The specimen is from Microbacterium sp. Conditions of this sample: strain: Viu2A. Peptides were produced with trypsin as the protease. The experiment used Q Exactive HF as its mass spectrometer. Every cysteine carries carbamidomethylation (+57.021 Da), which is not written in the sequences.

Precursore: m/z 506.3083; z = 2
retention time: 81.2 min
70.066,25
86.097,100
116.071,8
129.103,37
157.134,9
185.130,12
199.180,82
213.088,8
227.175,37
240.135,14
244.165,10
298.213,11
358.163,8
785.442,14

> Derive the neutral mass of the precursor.
The expression (m/z − 1.00728) × 2 evaluates to 1010.602 Da.

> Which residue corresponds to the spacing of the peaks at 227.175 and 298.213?
With a residue mass of 71.037, alanine (A) matches the gap of 71.038.

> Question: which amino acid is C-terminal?
The residue is proline (P).

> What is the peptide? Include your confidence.
  LLAILDEKP, probability 0.99

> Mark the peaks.
imm P 70.07; imm L/I 86.10; y1+ 116.07; LA-CO internal 157.13; LA internal 185.13; a2+ 199.18; b2+ 227.18; y2+ 244.17; b3+ 298.21; LDE internal 358.16; y7+ 785.44

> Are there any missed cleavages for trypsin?
None were missed.

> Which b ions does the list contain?
b2 and b3.